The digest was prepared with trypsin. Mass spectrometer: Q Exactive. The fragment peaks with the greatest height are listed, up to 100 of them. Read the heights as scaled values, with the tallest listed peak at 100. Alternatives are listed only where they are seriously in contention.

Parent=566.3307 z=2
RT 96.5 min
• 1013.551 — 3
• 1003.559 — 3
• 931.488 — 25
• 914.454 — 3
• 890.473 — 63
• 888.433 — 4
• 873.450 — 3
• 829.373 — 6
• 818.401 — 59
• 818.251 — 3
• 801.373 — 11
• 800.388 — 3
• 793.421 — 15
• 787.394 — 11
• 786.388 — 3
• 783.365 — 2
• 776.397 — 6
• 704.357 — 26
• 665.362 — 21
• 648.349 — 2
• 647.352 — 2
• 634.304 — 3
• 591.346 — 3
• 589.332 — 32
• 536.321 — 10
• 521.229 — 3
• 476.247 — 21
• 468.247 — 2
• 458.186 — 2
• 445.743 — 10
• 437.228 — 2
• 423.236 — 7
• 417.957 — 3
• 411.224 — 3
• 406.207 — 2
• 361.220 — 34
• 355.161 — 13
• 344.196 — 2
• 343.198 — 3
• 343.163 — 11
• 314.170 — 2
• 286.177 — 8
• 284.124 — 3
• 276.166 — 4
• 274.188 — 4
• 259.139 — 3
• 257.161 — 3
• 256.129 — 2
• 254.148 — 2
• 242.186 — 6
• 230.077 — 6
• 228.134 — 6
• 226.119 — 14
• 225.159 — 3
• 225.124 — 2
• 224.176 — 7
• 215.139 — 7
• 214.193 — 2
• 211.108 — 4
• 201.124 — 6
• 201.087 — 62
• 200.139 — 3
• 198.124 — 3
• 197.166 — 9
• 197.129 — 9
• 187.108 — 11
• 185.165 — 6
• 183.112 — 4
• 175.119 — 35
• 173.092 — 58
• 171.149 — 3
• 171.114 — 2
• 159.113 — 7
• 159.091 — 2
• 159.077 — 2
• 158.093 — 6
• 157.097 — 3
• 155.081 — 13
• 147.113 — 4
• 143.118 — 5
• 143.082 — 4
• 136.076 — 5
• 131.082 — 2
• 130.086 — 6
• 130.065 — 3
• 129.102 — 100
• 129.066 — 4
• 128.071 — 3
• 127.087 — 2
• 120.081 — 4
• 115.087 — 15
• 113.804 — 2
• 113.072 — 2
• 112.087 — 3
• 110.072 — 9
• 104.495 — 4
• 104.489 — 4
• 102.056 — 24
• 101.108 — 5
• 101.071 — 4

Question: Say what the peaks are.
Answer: 101.071: imm Q | 101.108: a1 | 102.056: imm E | 112.087: imm R-NH3 | 120.081: imm F | 158.093: y1-NH3 | 175.119: y1 | 214.193: a2 | 224.176: b2-H2O | 225.159: b2-NH3 | 242.186: b2 | 259.139: y2-NH3 | 276.166: y2 | 355.161: internal PQE | 406.207: y3-NH3 | 423.236: y3 | 437.228: y7-NH3 2+ | 445.743: y7 2+ | 468.247: internal LPQE | 536.321: y4 | 647.352: y5-H2O | 665.362: y5 | 776.397: y6-NH3 | 793.421: y6 | 873.450: y7-NH3 | 890.473: y7 | 1003.559: y8

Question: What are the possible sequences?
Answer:
  KLPQEIFTR (firm, 99%)
Looks chimeric with: AEINDLDSVR [z=2] - 201.087: b2 | 274.188: y2 | 314.170: b3 | 361.220: y3 | 476.247: y4 | 589.332: y5 | 704.357: y6 | 818.401: y7 | 931.488: y8